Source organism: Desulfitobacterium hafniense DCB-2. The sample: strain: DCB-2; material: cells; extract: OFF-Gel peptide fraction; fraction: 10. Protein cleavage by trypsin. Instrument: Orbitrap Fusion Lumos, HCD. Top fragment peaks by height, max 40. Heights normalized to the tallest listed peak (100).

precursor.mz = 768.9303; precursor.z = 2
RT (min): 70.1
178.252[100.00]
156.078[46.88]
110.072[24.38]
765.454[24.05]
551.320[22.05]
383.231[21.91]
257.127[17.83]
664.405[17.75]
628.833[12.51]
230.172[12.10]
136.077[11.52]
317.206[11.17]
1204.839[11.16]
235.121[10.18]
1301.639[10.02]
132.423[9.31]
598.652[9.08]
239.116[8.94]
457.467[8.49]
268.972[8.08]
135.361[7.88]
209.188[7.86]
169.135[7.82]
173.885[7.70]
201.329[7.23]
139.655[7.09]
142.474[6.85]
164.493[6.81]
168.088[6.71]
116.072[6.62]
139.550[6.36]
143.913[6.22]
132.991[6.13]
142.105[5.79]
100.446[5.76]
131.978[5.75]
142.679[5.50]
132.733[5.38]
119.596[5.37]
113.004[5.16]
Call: [+229.1629]-SPHITPVGVYTH, confident
Modified residues: a TMT 6/10/11-plex tag on the N-terminus | Monoisotopic mass: 1535.8299 Da | Matched intensity: 37% | Bond coverage: 6 of 11 | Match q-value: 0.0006 | Termini: one end was not made by the enzyme
Fragment assignments:
y1	156.078
imm. H	110.072
b5	765.454
b3	551.320
y2	257.127
b4	664.405
cleaved tag	230.172
imm. Y	136.077
b1	317.206
y2-H2O	239.116